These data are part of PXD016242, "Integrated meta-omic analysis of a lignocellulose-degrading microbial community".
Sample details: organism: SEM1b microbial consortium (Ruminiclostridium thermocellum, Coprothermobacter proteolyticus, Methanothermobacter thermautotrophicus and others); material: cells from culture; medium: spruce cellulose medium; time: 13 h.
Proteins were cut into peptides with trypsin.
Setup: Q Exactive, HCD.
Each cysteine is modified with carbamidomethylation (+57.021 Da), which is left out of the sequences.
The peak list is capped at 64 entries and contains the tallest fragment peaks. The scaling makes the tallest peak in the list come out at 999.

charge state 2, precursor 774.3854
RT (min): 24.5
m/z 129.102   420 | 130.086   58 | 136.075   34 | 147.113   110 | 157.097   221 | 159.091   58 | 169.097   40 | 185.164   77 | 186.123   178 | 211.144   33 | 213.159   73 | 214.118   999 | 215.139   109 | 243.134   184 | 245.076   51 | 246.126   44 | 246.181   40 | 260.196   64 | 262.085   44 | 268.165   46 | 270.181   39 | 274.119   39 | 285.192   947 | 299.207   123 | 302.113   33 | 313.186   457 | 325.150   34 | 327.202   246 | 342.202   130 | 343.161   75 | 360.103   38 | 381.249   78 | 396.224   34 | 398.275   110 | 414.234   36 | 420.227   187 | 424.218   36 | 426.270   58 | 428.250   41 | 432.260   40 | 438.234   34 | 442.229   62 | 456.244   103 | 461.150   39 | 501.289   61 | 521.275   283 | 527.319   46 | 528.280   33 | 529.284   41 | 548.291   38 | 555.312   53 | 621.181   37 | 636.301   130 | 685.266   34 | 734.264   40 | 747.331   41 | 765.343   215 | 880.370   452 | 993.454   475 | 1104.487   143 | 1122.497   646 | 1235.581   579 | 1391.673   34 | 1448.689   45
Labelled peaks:
  147.11 y1
  260.20 y2
  420.23 y3
  521.28 y4
  636.30 y5
  765.34 y6
  880.37 y7
  993.45 y8
  1122.50 y9
  1235.58 y10
  1391.67 y12
  1448.69 y13
  157.10 b2
  214.12 b3
  313.19 b4
  426.27 b5
  555.31 b6
  130.09 y1-NH3
  747.33 y6-H2O
  1104.49 y9-H2O
  129.10 a2
  186.12 a3
  285.19 a4
  398.28 a5
  527.32 a6
  185.16 int VI-CO
  213.16 int VI
  215.14 int IE-CO
  243.13 int IE
  245.08 int DE
  246.13 int CI-CO
  262.09 int TC
  270.18 int GVI
  274.12 int CI
  327.20 int GGVI
  342.20 int VIE
  360.10 int DED
  461.15 int DEDT
What it could be:
- VGGVIEIDEDTCIK (99%)
Modified residues: only the fixed ones
Share of listed intensity explained: 86%
Protein: Polyferredoxin protein MvhB (mvhB, Q50784)
Protein positions: 166-179
Species: Methanothermobacter thermautotrophicus
Precursor neutral mass: 1546.756 Da